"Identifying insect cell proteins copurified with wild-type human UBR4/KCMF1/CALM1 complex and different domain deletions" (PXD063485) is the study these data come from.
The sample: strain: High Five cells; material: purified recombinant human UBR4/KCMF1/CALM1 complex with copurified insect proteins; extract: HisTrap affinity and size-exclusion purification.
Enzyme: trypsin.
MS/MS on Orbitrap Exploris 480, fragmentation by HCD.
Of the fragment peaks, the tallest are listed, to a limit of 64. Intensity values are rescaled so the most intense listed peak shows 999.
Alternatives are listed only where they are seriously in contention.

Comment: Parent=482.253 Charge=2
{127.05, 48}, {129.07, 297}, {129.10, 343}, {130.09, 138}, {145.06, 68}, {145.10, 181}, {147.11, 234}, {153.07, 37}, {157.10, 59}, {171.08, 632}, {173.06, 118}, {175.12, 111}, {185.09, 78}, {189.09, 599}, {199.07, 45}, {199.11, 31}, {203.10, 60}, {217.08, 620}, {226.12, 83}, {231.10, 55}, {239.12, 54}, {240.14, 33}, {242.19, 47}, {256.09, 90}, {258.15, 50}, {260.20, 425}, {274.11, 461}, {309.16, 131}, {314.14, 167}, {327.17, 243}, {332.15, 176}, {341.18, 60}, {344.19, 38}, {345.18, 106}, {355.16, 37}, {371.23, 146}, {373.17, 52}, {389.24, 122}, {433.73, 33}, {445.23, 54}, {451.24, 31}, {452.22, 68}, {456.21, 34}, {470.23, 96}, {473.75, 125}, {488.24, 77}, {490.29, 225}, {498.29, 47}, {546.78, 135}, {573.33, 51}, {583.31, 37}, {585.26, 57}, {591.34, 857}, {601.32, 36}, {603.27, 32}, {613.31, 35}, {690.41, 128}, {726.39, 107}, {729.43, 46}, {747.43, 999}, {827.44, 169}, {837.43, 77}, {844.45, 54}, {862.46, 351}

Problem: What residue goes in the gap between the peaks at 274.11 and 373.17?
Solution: The residue mass of valine (V) is 99.07, which matches the gap of 99.06.

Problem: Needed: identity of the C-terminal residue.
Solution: Lysine [K].

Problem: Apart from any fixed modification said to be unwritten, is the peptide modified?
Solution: The answer is no.

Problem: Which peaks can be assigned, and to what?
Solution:
| m/z | ion |
|---|---|
| 147.11 | y1 |
| 260.20 | y2 |
| 389.24 | y3 |
| 490.29 | y4 |
| 591.34 | y5 |
| 690.41 | y6 |
| 747.43 | y7 |
| 862.46 | y8 |
| 217.08 | b2 |
| 274.11 | b3 |
| 373.17 | b4 |
| 129.10 | y1-H2O |
| 130.09 | y1-NH3 |
| 242.19 | y2-H2O |
| 371.23 | y3-H2O |
| 573.33 | y5-H2O |
| 729.43 | y7-H2O |
| 844.45 | y8-H2O |
| 199.07 | b2-H2O |
| 256.09 | b3-H2O |
| 355.16 | b4-H2O |
| 456.21 | b5-H2O |
| 189.09 | a2 |
| 345.18 | a4 |
| 145.06 | internal DG-CO |
| 157.10 | internal GV |
| 173.06 | internal DG |
| 185.09 | internal TT-H2O |
| 203.10 | internal TT |
| 231.10 | internal TE |
| 240.14 | internal GVT-H2O |
| 258.15 | internal GVT |
| 314.14 | internal TTE-H2O |
| 332.15 | internal TTE |
| 344.19 | internal TEL |
| 445.23 | internal TTEL |

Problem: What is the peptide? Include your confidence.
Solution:
  TDGVTTELK - 99%

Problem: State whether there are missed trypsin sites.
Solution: No site was missed.

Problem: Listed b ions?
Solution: b2, b3 and b4.

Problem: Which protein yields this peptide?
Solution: SWI/SNF-related matrix-associated actin-dependent regulator of chromatin subfamily E member 1-like isoform X1 (LOC113500358, A0A7E5W8B8), residues 429 to 437.

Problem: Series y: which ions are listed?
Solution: y1, y2, y3, y4, y5, y6, y7 and y8.